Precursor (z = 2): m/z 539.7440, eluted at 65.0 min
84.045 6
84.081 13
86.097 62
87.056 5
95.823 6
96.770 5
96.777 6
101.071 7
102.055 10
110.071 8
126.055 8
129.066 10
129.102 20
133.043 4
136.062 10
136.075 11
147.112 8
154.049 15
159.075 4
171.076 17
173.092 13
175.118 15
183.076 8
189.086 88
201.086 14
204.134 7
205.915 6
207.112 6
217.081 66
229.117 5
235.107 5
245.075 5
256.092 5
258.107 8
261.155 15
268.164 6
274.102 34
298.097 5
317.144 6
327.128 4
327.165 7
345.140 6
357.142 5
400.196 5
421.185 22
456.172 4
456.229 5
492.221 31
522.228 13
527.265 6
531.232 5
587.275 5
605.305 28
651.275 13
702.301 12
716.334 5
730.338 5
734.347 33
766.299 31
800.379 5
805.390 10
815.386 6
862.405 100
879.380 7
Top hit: SEQELDAMR, probability 99%
Calculated mass: 1077.4761 Da
Error: -2.4 ppm
Explained intensity: 53%
Cleavages seen: 5 of 8
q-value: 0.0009
Neutral mass: 1077.473 Da
Peptide ends: one end was not made by the enzyme
Residues the ladder does not order: S1-E2, D6-M8
Peak annotations:
84.045 6 immonium E-H2O
84.081 13 unassigned
86.097 62 immonium L/I
87.056 5 unassigned
95.823 6 unassigned
96.770 5 unassigned
96.777 6 unassigned
101.071 7 immonium Q
102.055 10 immonium E
110.071 8 unassigned
126.055 8 unassigned
129.066 10 unassigned
129.102 20 unassigned
133.043 4 unassigned
136.062 10 unassigned
136.075 11 unassigned
147.112 8 unassigned
154.049 15 unassigned
159.075 4 unassigned
171.076 17 unassigned
173.092 13 unassigned
175.118 15 y1
183.076 8 unassigned
189.086 88 a2
201.086 14 unassigned
204.134 7 unassigned
205.915 6 unassigned
207.112 6 unassigned
217.081 66 b2
229.117 5 LD internal
235.107 5 unassigned
245.075 5 unassigned
256.092 5 unassigned
258.107 8 EQ internal
261.155 15 unassigned
268.164 6 unassigned
274.102 34 unassigned
298.097 5 unassigned
317.144 6 a3
327.128 4 b3-H2O
327.165 7 unassigned
345.140 6 b3
357.142 5 unassigned
400.196 5 unassigned
421.185 22 unassigned
456.172 4 b4-H2O
456.229 5 unassigned
492.221 31 y4
522.228 13 unassigned
527.265 6 unassigned
531.232 5 p-NH3++
587.275 5 unassigned
605.305 28 y5
651.275 13 unassigned
702.301 12 unassigned
716.334 5 y6-H2O
730.338 5 unassigned
734.347 33 y6
766.299 31 unassigned
800.379 5 unassigned
805.390 10 unassigned
815.386 6 unassigned
862.405 100 y7
879.380 7 unassigned

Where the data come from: Conditions of this sample: organism: Synechococcus; treatment: cyanophage infection. Proteins were digested with trypsin. MS2 spectra: HCD, acquired on Q Exactive.